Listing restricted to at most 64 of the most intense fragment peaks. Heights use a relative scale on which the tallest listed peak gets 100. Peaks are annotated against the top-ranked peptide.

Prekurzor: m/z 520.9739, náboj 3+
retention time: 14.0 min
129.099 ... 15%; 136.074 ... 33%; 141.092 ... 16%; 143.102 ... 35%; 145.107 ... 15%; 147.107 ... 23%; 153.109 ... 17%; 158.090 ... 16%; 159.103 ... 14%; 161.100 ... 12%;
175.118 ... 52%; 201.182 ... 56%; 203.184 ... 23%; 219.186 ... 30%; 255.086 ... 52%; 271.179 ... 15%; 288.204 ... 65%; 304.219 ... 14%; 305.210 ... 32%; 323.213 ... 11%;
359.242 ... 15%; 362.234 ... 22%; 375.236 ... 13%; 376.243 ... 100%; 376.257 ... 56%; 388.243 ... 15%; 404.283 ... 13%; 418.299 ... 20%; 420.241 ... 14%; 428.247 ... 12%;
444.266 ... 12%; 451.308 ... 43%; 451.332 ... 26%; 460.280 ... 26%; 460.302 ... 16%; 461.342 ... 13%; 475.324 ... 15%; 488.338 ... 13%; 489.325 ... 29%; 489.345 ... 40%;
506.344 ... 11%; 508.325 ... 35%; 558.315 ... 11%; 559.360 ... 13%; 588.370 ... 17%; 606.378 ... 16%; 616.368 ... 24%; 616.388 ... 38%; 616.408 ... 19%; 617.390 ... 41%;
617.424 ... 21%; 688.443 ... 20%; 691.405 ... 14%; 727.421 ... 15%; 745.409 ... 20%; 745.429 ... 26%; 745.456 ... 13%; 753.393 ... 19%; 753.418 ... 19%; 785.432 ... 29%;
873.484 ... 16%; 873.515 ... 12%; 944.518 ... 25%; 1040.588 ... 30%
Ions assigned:
175.118  y1 +R
288.204  y2 +L
359.242  y3 +A
460.280  y4 +T
559.360  y5 +V
616.368  y6 +G
745.429  y7 +E
873.484  y8 +Q
944.518  y9 +A
376.243  b1 +[+304.2054]-A
489.325  b2 +I
617.390  b3 +Q
158.090  y1-NH3
271.179  y2-NH3
727.421  y7-H2O
461.342  a2
305.210  tag ion
Interpretation: [+304.2054]-AIQAQEGVTALR (near certain)
Modifications: an iTRAQ 8-plex tag on the N-terminus
Precursor mass error: +3.9 ppm
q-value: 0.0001
Precursor neutral mass: 1559.900 Da
Order taken from the database: none

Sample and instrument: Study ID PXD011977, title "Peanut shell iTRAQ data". Organism(s): Arachis hypogaea. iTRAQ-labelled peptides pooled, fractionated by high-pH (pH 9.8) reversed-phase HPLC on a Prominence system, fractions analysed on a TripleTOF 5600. Sample details: run type: fraction series; material: shell; extract: high-pH reversed-phase peptide fraction; itraq channels: mixed treatment conditions. Proteolysis: trypsin. Acquisition instrument: TripleTOF 5600.